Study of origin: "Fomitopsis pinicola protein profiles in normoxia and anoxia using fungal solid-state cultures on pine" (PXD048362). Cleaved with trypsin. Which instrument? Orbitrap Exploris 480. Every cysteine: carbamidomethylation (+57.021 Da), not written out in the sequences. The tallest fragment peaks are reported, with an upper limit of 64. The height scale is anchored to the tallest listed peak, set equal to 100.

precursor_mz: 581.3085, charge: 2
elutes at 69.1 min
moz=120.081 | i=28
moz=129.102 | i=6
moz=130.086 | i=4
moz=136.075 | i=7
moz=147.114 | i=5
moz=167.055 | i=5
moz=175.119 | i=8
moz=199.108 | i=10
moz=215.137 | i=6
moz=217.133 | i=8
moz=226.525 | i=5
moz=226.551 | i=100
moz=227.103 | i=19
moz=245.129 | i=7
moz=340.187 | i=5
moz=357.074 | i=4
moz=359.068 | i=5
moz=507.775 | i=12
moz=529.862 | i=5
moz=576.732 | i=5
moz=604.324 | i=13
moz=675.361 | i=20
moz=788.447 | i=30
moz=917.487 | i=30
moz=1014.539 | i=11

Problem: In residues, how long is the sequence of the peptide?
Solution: Residues: 10.

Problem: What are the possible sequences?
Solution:
1. FPELAMINAR: very strong, 99%

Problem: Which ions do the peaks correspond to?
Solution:
917.487,y8
788.447,y7
120.081,imm F
675.361,y6
227.103,int PE
604.324,y5
507.775,y9²⁺
1014.539,y9
199.108,int PE-CO
175.119,y1
217.133,a2
245.129,b2
340.187,int PEL

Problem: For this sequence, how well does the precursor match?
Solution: The computed m/z is 581.3079; the error is therefore +1.1 ppm.

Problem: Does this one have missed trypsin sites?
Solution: None were missed.

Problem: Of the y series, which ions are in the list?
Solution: y1, y5, y6, y7, y8 and y9.

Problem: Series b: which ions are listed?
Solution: b2.